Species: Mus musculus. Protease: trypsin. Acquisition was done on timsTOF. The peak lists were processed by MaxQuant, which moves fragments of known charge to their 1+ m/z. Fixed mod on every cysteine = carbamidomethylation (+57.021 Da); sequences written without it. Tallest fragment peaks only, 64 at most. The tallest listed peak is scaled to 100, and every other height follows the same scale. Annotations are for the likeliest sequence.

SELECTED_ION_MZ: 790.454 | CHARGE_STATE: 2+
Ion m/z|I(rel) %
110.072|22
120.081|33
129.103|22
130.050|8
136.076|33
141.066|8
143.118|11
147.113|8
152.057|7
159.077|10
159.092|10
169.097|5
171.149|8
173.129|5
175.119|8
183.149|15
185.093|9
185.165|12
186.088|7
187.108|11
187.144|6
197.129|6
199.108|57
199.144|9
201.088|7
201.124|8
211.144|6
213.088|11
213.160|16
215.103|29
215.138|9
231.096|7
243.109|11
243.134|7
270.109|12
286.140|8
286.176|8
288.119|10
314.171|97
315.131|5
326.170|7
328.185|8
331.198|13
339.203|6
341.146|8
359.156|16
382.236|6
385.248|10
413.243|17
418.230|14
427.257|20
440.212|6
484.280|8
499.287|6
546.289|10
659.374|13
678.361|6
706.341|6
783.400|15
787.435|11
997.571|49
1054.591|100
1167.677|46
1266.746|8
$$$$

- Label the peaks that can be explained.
  - 147.11: y1+
- 331.20: y3+
- 418.23: y4+
- 546.29: y5+
- 659.37: y6+
- 787.44: y7+
- 997.57: y9+
- 499.29: y9++
- 1054.59: y10+
- 1167.68: y11+
- 1266.75: y12+
- 215.10: b2+
- 314.17: b3+
- 413.24: b4+
- 129.10: y1-H2O+
- 187.11: a2+
- 286.18: a3+
- 385.25: a4+
- 171.15: int VV-CO
- 183.15: int PI-CO
- 185.09: int SP
- 185.17: int VL-CO
- 199.14: int VV
- 211.14: int PI
- 213.16: int VL
- 339.20: int PIQ
- 427.26: int DVVL

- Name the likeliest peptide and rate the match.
  VDVVLGPIQLQSPSK
Est. probability: 0.99

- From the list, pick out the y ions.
  y1, y3, y4, y5, y6, y7, y9, y10, y11 and y12.

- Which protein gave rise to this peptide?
  Scavenger receptor cysteine-rich domain-containing protein DMBT1 (Dmbt1, Q60997), residues 2011 to 2025.